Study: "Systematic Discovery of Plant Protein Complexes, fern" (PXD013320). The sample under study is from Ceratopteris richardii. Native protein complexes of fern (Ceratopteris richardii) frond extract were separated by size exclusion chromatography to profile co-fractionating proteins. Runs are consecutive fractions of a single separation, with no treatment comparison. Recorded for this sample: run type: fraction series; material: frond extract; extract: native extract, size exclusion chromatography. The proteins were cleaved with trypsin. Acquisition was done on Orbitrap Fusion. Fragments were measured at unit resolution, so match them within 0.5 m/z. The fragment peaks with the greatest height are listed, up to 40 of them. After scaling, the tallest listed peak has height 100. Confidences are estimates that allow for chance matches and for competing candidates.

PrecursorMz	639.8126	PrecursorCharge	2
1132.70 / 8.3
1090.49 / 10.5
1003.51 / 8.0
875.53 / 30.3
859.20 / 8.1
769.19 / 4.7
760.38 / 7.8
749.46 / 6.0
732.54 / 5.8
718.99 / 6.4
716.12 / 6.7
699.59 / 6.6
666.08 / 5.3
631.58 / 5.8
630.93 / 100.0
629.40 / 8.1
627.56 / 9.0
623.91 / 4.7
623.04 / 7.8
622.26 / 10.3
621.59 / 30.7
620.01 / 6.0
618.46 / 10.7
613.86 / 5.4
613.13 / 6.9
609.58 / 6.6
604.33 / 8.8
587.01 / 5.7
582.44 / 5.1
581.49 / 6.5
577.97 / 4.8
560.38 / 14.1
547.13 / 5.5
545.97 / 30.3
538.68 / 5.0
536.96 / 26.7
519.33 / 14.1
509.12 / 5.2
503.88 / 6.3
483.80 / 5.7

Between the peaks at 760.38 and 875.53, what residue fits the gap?
The interval measures 115.15 and matches aspartate (D), residue mass 115.03.

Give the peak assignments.
560.38 (y6), 760.38 (y8), 875.53 (y9), 1003.51 (y10), 1090.49 (y11), 545.97 (y11^2), 519.33 (b5), 1132.70 (b12), 536.96 (y11-H2O^2), 859.20 (b9-H2O), 630.93 (p-H2O^2)

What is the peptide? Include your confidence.
STSQDEAGTAAIK - almost certain

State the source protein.
HP domain-containing protein (KP509_23G079800, A0A8T2S3K6), residues 72 to 84.

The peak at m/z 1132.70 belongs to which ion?
m/z 1132.70 corresponds to b12, i.e. the first 12 residues (STSQDEAGTAAI), charge 1+.

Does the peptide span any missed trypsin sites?
The peptide contains none.